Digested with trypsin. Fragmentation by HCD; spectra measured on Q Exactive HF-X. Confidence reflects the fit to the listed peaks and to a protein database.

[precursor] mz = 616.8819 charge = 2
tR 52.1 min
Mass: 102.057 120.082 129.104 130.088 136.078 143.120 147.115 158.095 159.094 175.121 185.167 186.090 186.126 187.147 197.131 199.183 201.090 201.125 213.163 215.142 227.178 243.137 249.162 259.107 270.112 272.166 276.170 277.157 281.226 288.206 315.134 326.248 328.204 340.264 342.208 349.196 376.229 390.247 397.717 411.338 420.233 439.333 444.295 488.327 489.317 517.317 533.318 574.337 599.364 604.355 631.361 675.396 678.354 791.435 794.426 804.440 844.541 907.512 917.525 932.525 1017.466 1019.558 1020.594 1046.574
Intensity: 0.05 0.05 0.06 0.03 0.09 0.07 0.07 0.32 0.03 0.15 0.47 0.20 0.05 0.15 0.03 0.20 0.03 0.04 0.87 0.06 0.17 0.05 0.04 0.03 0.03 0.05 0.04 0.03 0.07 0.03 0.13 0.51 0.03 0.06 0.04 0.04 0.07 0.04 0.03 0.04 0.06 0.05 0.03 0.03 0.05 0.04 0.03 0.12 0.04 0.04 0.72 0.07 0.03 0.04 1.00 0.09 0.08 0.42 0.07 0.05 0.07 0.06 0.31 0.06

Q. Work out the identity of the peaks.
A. y1 (175.121), y5 (517.317), y6 (574.337), y7 (631.361), y8 (794.426), y8^2 (397.717), y9 (907.512), y10 (1020.594), b2 (213.163), b3 (326.248), b4 (439.333), y1-17 (158.095), a2 (185.167), a4 (411.338), internal LL-28 (199.183), internal LL (227.178), internal LY-28 (249.162), internal GGGS (259.107), internal LY (277.157), internal LLL (340.264), internal LLY (390.247), imm(Y) (136.078)

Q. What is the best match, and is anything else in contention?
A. VLLLYGGGSVVR [0.95]

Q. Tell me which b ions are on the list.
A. b2, b3 and b4.

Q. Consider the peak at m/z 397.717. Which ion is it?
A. The ion y8^2 accounts for m/z 397.717: the last 8 residues (YGGGSVVR), charge 2+.

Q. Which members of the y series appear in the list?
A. y1, y5, y6, y7, y8, y9 and y10.